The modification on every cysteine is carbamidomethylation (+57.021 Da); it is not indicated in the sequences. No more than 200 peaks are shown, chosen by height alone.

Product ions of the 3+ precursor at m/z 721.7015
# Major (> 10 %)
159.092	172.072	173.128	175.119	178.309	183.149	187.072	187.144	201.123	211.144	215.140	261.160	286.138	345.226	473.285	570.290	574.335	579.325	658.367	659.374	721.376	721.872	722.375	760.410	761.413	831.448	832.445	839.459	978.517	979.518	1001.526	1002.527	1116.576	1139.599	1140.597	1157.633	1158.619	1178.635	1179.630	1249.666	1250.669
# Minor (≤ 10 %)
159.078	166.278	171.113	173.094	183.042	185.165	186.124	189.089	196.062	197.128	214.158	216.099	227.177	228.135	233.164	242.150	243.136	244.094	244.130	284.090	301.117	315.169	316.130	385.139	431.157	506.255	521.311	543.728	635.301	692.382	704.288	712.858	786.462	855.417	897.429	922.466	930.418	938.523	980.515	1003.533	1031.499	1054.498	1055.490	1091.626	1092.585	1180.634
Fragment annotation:
- 159.078: int AS
- 159.092: imm. W
- 171.113: int GL
- 172.072: b(2)
- 173.128: int SI-CO
- 175.119: y(1)
- 183.149: int PI-CO
- 189.089: int TS
- 201.123: int SI
- 211.144: int PI
- 216.099: int TN
- 233.164: int IF-CO
- 244.094: int NE
- 261.160: int IF
- 284.090: b(3)-NH3
- 301.117: b(3)
- 345.226: y(3)
- 385.139: b(4)-NH3
- 473.285: y(4)
- 574.335: y(5)
- 704.288: b(7)
- 760.410: y(6)
- 761.413: y(6) iso1
- 831.448: y(7)
- 832.445: y(7) iso1
- 978.517: y(8)
- 979.518: y(8) iso1
- 980.515: y(8) iso2
- 1178.635: y(10)
- 1179.630: y(10) iso1
- 1180.634: y(10) iso2
- 1249.666: y(11)
- 1250.669: y(11) iso1
Proposed sequence: GNETSTNPIASIFAWTQGLR
Chance of being right: 0.99
Theoretical neutral mass: 2162.0756 Da; Error: +3.3 ppm; Share of listed intensity explained: 54%; Backbone bonds with an ion: 12 of 19; Observed mass: 2162.083 Da

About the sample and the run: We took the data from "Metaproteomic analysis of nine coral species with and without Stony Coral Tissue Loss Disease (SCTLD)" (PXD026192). Experimental condition: organism: Colpophyllia natans; material: coral nubbin (tissue with skeleton). Protease: trypsin. Note that the instrument was Orbitrap Fusion Lumos.